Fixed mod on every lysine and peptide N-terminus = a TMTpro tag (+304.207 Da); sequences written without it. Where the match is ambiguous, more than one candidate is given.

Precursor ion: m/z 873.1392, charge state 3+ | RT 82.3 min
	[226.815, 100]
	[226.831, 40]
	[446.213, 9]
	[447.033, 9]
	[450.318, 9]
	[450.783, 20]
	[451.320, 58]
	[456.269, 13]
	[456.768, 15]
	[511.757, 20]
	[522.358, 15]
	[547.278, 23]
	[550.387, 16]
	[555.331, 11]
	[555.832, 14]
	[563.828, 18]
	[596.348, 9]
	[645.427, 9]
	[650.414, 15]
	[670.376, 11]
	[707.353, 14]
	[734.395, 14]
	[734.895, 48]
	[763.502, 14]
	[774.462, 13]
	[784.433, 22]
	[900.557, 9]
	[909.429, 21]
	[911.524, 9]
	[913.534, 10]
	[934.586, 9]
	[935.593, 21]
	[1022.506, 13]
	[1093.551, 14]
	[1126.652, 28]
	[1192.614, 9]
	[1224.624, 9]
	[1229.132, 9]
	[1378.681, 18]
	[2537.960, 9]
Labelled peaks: y1 (451.320); y2 (522.358); y3 (650.414); y4 (763.502); y5 (900.557); y5++ (450.783); y7 (1126.652); y7++ (563.828); b4 (707.353); b5 (909.429); b6 (1022.506); b7 (1093.551); b8 (1192.614); b10 (1378.681)
Call: EGDTW[Oxidation]LAVADLPEHLQAK
Match probability: 0.90
Modifications: oxidation on W5 | Molecular formula: C105[13C]14H187N25[15N]4O36 | Calculated mass: 2616.4045 Da | Intensity explained: 36% | Protein's organism: Bdellovibrio bacteriovorus

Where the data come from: The digesting enzyme was trypsin. Data were collected on Orbitrap Fusion Lumos.